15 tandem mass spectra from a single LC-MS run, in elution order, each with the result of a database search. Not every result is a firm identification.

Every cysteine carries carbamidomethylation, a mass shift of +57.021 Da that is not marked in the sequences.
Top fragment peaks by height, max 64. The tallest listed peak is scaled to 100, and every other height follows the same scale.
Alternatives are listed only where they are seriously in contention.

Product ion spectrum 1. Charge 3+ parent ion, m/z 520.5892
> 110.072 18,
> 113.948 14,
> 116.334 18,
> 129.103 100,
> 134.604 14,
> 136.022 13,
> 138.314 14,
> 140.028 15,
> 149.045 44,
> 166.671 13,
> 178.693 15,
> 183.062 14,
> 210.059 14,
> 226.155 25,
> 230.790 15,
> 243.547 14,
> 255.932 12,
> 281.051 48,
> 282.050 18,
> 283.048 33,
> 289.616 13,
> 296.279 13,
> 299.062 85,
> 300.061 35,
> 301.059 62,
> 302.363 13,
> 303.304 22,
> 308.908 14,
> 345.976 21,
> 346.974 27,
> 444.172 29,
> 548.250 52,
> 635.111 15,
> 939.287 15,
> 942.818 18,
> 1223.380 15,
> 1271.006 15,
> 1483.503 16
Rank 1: KPPGSSDQSKPSCGK
Match probability: 0.60
Other candidates: another sequence or form, 0.40
Peak annotations:
129.10	y(1)-18
226.16	b(2)
548.25	y(5)

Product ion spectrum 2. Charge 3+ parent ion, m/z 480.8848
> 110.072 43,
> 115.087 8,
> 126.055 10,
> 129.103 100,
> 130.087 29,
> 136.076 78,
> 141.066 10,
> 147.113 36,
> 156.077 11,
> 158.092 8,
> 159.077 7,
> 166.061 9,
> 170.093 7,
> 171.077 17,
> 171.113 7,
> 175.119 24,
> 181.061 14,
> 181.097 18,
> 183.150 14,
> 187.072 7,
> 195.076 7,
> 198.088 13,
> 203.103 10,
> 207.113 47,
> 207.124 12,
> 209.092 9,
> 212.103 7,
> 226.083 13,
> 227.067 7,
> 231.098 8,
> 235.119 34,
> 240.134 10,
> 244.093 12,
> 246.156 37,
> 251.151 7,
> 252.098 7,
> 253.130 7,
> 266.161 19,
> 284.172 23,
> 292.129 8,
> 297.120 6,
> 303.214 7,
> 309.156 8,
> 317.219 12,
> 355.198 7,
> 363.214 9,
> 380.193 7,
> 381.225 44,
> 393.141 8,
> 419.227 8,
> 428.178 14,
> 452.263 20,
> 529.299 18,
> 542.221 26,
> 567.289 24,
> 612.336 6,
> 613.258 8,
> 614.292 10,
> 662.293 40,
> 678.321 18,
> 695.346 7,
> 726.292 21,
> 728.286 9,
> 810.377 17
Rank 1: QSTENADQDAPHK
Match probability: 0.99
Peak annotations:
110.07	immonium H
129.10	y(1)-18
130.09	y(1)-17
147.11	y(1)
198.09	b(2)-18
266.16	y(2)-18
284.17	y(2)
363.21	y(3)-18
381.23	y(3)
428.18	b(4)-18
452.26	y(4)
542.22	b(5)-18
567.29	y(5)
613.26	b(6)-18
678.32	y(6)-17
695.35	y(6)
728.29	b(7)-18
810.38	y(7)

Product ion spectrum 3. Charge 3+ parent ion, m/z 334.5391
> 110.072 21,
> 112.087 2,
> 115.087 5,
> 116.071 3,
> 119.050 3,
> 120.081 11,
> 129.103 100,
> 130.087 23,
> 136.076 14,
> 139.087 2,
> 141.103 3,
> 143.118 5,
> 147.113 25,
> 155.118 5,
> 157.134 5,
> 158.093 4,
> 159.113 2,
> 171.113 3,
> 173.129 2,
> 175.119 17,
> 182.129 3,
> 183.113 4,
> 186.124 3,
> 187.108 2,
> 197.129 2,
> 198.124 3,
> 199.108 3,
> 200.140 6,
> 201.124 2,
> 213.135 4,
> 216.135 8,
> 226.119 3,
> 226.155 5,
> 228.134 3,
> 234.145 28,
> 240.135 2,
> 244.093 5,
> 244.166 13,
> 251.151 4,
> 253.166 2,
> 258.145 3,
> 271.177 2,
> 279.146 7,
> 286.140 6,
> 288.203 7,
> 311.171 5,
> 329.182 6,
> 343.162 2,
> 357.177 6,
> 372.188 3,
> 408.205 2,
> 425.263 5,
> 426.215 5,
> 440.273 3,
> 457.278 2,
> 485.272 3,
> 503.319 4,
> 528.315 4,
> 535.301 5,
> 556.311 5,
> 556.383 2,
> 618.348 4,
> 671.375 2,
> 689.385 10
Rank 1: LAKADGIVSK
Match probability: 0.99
Peak annotations:
129.10	y(1)-18
130.09	y(1)-17
147.11	y(1)
157.13	a(2)
216.14	y(2)-18
234.15	y(2)
244.09	internal ADG
271.18	internal AKA
286.14	internal DGI
357.18	internal ADGI
372.19	internal KADG
503.32	y(5)
528.32	a(6)
556.31	b(6)
618.35	y(6)
671.38	y(7)-18
689.39	y(7)

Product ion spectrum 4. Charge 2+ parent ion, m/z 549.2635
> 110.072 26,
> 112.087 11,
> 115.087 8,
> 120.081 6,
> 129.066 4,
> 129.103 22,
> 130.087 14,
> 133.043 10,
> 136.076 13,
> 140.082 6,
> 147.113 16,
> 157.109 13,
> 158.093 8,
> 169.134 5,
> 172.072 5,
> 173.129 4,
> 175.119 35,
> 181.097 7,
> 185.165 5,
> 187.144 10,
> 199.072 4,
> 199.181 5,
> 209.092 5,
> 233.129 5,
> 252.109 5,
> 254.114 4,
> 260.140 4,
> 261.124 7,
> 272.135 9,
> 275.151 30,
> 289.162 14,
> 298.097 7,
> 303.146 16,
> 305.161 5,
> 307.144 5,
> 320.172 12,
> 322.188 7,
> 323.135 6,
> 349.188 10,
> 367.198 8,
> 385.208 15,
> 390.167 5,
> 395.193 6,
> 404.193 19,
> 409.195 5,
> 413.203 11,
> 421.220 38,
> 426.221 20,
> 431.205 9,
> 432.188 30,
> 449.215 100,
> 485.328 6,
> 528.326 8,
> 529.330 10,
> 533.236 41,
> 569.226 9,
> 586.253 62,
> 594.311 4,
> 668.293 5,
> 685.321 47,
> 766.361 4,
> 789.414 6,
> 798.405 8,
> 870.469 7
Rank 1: [Gln->pyro-Glu]-QSTIVCHNR
Match probability: 0.99
Peak annotations:
110.07	immonium H
112.09	immonium R-17
133.04	immonium C(cam)
157.11	y(1)-18
158.09	y(1)-17
175.12	y(1)
199.07	b(2)
272.14	y(2)-17
289.16	y(2)
385.21	a(4)
395.19	b(4)-18
409.20	y(3)-17
413.20	b(4)
426.22	y(3)
569.23	y(4)-17
586.25	y(4)
668.29	y(5)-17
685.32	y(5)
798.41	y(6)

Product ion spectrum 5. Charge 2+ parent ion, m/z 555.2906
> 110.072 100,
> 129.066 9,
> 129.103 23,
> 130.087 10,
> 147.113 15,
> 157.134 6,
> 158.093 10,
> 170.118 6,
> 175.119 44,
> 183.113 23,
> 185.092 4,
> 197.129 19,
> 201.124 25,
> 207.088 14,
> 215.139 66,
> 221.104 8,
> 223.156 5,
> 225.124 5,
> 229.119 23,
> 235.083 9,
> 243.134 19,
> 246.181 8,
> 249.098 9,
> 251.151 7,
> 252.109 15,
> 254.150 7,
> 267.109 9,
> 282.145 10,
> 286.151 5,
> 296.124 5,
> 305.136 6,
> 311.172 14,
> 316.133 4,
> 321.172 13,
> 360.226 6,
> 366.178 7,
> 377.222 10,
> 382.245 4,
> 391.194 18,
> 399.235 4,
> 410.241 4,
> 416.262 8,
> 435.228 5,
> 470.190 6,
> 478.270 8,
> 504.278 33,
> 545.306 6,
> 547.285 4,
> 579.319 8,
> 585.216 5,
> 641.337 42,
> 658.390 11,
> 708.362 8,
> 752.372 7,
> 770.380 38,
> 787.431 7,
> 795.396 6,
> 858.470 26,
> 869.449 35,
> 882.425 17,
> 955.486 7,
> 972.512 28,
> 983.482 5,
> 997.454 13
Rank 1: HNAELELQR
Match probability: 0.99
Peak annotations:
110.07	immonium H
158.09	y(1)-17
175.12	y(1)
235.08	b(2)-17
252.11	b(2)
286.15	y(2)-17
305.14	b(3)-18
399.24	y(3)-17
416.26	y(3)
545.31	y(4)
658.39	y(5)
787.43	y(6)
858.47	y(7)
955.49	y(8)-17
972.51	y(8)
Probable second peptide in the scan: LDSSETTMVK (2+), giving y(1) 147.11, b(2) 229.12, y(2) 246.18, y(3) 377.22, y(4) 478.27, y(5) 579.32, y(6) 708.36, y(7) 795.40, y(8) 882.43, y(9) 997.45

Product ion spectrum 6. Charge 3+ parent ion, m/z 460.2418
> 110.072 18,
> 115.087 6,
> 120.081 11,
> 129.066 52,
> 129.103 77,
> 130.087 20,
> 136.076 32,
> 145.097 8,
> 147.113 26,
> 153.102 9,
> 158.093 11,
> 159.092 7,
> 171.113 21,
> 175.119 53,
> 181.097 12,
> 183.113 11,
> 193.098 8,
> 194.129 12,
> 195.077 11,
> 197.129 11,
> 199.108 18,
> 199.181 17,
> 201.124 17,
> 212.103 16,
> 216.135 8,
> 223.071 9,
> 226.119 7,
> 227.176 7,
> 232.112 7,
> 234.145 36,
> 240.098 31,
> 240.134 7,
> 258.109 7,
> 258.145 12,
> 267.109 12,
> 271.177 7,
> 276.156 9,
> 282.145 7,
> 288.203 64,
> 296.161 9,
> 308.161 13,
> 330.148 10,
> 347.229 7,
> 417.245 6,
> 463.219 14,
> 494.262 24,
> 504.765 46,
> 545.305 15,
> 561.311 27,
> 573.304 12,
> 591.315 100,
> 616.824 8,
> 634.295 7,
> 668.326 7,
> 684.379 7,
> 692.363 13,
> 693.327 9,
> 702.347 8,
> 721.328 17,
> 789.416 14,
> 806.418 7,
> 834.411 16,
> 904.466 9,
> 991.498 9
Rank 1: EQLSGYRQELR
Match probability: 0.99
Peak annotations:
136.08	immonium Y
158.09	y(1)-17
175.12	y(1)
240.10	b(2)-18
240.13	internal LSG-18
258.11	b(2)
258.15	internal LSG
271.18	y(2)-17
288.20	y(2)
417.25	y(3)
504.77	y(8)(2+)
545.31	y(4)
561.31	y(9)(2+)
616.82	y(10)-17(2+)
684.38	y(5)-17
806.42	a(7)
834.41	b(7)
904.47	y(7)-17
991.50	y(8)-17
Probable second peptide in the scan: MPTPPSYK (2+), giving y(1) 147.11, b(3) 330.15, y(4) 494.26, y(5) 591.32, y(6) 692.36, y(7) 789.42

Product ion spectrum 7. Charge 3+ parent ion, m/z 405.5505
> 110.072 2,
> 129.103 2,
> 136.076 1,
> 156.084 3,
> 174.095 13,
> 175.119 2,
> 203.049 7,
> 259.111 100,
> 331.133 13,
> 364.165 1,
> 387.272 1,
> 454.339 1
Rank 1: HSVIGSSCVIR
Match probability: 0.60
Other candidates: another sequence or form, 0.40
Peak annotations:
110.07	immonium H
175.12	y(1)
387.27	y(3)

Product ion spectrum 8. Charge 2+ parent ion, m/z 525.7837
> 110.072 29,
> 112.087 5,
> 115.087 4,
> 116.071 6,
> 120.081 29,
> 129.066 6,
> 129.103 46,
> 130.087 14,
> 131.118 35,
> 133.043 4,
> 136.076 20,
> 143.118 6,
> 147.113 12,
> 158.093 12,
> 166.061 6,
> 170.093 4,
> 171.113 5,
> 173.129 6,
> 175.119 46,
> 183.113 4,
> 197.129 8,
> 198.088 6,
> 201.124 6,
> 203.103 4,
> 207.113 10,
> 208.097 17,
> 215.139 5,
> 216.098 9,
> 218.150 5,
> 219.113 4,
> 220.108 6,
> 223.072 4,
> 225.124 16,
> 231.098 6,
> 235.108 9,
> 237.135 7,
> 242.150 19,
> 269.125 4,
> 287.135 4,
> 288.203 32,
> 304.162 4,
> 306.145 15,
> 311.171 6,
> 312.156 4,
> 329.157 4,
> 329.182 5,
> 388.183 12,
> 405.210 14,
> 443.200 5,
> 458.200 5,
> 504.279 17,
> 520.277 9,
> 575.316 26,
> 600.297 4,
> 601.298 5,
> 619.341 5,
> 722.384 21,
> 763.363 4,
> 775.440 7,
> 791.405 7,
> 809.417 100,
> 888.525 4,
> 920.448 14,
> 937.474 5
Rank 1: LQSFAVTER
Match probability: 0.99
Peak annotations:
112.09	immonium R-17
120.08	immonium F
143.12	internal AV-28
158.09	y(1)-17
171.11	internal AV
173.13	internal VT-28
175.12	y(1)
183.11	internal VT-18
198.09	internal QS-18
201.12	internal VT
203.10	internal TE-28
207.11	internal SF-28
216.10	internal QS
219.11	internal FA
225.12	b(2)-17
231.10	internal TE
235.11	internal SF
242.15	b(2)
287.14	y(2)-17
304.16	y(2)
306.15	internal SFA
311.17	b(3)-18
312.16	b(3)-17
329.18	b(3)
388.18	y(3)-17
405.21	y(3)
504.28	y(4)
575.32	y(5)
722.38	y(6)
791.41	y(7)-18
809.42	y(7)
920.45	y(8)-17
937.47	y(8)

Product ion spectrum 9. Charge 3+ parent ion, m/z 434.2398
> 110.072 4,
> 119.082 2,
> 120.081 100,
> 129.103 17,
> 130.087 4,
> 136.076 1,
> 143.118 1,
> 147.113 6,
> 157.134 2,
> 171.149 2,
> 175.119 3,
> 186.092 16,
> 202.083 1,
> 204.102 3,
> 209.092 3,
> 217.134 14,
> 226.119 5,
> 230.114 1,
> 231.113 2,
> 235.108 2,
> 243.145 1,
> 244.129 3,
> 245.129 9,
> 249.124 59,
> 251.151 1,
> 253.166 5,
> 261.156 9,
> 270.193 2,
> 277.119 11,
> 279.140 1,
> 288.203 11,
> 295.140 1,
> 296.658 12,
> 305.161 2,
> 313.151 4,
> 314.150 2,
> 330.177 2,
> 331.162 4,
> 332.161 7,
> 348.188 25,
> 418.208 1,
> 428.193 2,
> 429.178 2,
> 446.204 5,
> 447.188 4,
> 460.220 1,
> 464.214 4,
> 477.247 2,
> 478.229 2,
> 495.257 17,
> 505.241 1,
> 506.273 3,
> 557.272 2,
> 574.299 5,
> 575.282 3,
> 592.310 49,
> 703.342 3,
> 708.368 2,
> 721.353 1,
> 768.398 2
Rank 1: TQIIHTTPSFR
Match probability: 0.50
Other candidates: another sequence or form, 0.50
Peak annotations:
110.07	immonium H
120.08	immonium F
175.12	y(1)
230.11	b(2)
245.13	y(4)-17(2+)
305.16	y(2)-17
314.15	internal PSF-18
332.16	internal PSF
506.27	y(4)
708.37	y(6)
Probable second peptide in the scan: FEPFSNK (2+), giving y(1) 147.11, y(2) 261.16, b(2) 277.12, y(3) 348.19, y(4) 495.26, y(5) 592.31, y(6) 721.35

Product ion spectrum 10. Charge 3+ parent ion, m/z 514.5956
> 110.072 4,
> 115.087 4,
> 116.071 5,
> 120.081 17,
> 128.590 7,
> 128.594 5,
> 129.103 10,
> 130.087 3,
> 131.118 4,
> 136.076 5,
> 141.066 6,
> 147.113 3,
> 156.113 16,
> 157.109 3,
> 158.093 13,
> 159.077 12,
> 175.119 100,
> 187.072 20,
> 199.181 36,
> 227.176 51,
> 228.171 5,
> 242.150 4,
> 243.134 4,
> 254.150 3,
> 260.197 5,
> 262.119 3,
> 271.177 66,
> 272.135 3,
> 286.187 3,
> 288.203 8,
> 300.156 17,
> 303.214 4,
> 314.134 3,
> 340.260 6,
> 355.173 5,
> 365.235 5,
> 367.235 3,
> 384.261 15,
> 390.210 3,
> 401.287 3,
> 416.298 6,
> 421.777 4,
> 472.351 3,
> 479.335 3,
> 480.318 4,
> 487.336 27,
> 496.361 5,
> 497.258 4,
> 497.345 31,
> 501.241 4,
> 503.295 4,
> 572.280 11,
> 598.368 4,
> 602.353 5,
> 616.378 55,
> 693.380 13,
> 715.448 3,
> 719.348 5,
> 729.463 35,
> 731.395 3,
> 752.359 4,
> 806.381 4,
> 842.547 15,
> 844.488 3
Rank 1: CQNYGILPVNHAR
Match probability: 0.55
Other candidates: another sequence or form, 0.45
Peak annotations:
110.07	immonium H
136.08	immonium Y
157.11	y(1)-18
158.09	y(1)-17
175.12	y(1)
497.26	y(4)
693.38	y(6)

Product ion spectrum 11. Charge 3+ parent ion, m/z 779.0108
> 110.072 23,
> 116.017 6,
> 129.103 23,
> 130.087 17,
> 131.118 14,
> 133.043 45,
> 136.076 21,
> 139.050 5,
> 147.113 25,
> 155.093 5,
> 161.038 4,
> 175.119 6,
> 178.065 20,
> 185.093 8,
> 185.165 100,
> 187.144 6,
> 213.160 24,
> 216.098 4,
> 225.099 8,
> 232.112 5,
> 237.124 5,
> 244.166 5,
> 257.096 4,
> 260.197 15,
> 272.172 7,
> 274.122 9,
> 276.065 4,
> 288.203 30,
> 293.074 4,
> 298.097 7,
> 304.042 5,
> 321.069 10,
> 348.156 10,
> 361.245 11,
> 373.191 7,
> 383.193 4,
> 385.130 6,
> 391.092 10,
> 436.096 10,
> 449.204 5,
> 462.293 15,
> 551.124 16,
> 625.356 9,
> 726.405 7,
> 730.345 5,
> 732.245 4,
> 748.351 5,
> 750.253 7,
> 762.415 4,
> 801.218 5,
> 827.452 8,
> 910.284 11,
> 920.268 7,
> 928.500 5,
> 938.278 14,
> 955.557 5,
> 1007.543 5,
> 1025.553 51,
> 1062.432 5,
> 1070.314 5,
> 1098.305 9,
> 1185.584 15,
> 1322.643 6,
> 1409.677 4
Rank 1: VLCCDDYSHCPTTTYTTIK
Match probability: 0.99
Peak annotations:
110.07	immonium H
129.10	y(1)-18
130.09	y(1)-17
133.04	immonium C(cam)
136.08	immonium Y
147.11	y(1)
185.17	a(2)
213.16	b(2)
225.10	internal SH
260.20	y(2)
274.12	internal LC
276.07	internal CD
293.07	internal CC-28
298.10	internal HC
321.07	internal CC
361.25	y(3)
373.19	b(3)
385.13	internal SHC
391.09	internal CDD
436.10	internal CCD
462.29	y(4)
551.12	internal CCDD
625.36	y(5)
726.41	y(6)
827.45	y(7)
928.50	y(8)
1007.54	y(9)-18
1025.55	y(9)
1185.58	y(10)
1322.64	y(11)
1409.68	y(12)

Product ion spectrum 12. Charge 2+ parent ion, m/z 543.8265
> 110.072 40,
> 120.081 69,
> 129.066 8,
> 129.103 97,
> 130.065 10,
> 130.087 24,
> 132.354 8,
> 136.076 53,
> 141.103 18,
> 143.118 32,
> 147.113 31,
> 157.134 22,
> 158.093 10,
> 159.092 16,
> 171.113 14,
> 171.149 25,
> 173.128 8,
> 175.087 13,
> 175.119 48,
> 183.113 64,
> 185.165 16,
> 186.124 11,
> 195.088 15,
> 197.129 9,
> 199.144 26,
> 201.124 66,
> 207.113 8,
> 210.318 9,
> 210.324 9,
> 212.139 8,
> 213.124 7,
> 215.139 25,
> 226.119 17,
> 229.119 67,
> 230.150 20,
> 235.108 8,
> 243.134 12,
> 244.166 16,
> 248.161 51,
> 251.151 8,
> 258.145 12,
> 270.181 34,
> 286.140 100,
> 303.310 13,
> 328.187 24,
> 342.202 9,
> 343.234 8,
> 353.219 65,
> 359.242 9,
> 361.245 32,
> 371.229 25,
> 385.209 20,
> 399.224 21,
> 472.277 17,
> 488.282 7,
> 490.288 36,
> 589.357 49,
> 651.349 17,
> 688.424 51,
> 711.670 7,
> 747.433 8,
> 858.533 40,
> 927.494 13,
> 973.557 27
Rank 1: LDGLVVELTK
Match probability: 0.99
Peak annotations:
129.10	y(1)-18
130.09	y(1)-17
147.11	y(1)
201.12	a(2)
229.12	b(2)
230.15	y(2)-18
248.16	y(2)
258.15	a(3)
270.18	internal GLV
286.14	b(3)
328.19	internal VVE
342.20	internal VEL
343.23	y(3)-18
361.25	y(3)
371.23	a(4)
385.21	internal DGLV
399.22	b(4)
472.28	y(4)-18
490.29	y(4)
589.36	y(5)
688.42	y(6)
858.53	y(8)
973.56	y(9)

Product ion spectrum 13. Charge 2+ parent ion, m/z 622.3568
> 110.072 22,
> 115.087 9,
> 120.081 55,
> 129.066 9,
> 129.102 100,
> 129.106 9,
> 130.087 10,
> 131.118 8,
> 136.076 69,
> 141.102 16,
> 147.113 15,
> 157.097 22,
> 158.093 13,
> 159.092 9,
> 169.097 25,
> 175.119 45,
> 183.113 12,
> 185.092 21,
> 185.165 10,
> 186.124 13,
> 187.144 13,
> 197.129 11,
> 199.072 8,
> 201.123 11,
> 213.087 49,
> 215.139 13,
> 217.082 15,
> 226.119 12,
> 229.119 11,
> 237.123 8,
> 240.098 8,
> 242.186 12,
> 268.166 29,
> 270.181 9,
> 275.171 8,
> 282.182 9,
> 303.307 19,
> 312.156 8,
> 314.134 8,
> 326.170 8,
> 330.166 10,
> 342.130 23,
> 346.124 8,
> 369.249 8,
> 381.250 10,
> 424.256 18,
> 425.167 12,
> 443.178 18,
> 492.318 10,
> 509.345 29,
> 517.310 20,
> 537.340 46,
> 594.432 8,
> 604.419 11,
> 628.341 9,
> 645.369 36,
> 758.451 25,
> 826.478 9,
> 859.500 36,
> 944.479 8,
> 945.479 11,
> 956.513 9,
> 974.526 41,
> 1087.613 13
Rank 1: GVLDTLQTQLR
Match probability: 0.99
Peak annotations:
129.10	a(2)
157.10	b(2)
158.09	y(1)-17
175.12	y(1)
242.19	a(3)
270.18	b(3)
312.16	internal LDT-18
330.17	internal LDT
517.31	y(4)
628.34	y(5)-17
645.37	y(5)
758.45	y(6)
859.50	y(7)
956.51	b(9)
974.53	y(8)
1087.61	y(9)

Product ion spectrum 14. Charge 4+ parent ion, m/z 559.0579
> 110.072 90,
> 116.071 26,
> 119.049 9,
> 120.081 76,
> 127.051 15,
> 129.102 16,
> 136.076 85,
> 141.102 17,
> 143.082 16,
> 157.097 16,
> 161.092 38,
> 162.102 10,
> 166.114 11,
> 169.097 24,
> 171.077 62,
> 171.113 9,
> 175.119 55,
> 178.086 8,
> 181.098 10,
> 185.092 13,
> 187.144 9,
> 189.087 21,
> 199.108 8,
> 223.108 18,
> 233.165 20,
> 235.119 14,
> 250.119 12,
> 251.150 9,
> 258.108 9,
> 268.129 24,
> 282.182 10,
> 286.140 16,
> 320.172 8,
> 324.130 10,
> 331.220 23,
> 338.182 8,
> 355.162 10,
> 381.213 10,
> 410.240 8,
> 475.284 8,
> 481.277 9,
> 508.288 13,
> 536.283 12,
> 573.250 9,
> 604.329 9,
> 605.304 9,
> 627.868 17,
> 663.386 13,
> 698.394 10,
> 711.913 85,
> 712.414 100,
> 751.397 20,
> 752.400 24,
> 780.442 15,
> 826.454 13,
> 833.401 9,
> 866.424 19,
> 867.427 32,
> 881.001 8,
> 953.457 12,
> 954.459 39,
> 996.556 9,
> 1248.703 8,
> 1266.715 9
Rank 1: TSSPTSLHPALQAVQAAIERR
Match probability: 0.90
Peak annotations:
110.07	immonium H
161.09	a(2)
166.11	y(2)(2+)
171.08	b(2)-18
175.12	y(1)
189.09	b(2)
258.11	b(3)-18
268.13	internal SPT-18
282.18	internal PAL
286.14	internal SPT
320.17	internal SLH-18
331.22	y(2)
338.18	internal SLH
355.16	b(4)-18
410.24	internal PALQ
481.28	internal PALQA
536.28	internal PTSLH
627.87	y(11)(2+)
663.39	y(12)(2+)
698.39	y(6)-17
711.91	y(13)(2+)
712.41	y(13)(2+) isotope
780.44	y(14)(2+)
826.45	y(7)-17
996.56	y(9)-17

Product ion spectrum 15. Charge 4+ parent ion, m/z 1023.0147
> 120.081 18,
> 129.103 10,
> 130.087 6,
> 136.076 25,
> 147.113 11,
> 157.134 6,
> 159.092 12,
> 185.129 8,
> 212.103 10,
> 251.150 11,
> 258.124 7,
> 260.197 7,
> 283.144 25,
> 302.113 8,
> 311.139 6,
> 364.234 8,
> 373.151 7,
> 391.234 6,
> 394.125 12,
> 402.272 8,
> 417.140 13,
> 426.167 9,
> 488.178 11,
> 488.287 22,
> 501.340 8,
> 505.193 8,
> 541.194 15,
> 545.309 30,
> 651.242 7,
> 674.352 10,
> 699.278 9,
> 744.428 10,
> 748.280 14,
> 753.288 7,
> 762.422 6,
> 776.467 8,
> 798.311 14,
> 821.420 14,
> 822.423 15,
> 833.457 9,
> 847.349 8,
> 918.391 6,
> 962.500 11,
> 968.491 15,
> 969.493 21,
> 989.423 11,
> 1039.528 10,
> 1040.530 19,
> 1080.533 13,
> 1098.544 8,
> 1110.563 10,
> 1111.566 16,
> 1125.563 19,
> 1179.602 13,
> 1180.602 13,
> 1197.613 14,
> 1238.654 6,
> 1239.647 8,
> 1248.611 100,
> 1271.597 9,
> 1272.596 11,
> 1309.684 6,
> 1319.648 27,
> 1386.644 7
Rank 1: IHITETSTNTVPNTSPTAASASADLNGQAIYEACQTILK
Match probability: 0.90
Peak annotations:
129.10	y(1)-18
130.09	y(1)-17
136.08	immonium Y
147.11	y(1)
251.15	b(2)
260.20	y(2)
364.23	b(3)
762.42	y(6)
833.46	y(7)
962.50	y(8)
1080.53	b(10)-18
1098.54	b(10)
1125.56	y(9)
1179.60	b(11)-18
1180.60	b(11)-18 isotope
1197.61	b(11)
1238.65	y(10)
1239.65	y(10) isotope
1309.68	y(11)

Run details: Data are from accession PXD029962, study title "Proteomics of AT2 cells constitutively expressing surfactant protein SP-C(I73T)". The sample was prepared from Mus musculus. Conditions of this sample: strain: C57BL/6J; material: isolated lung alveolar type 2 cells; genotype: wild type (WT/CreERT). The proteins underwent trypsin digestion. Recorded with HCD fragmentation (instrument: Q Exactive HF).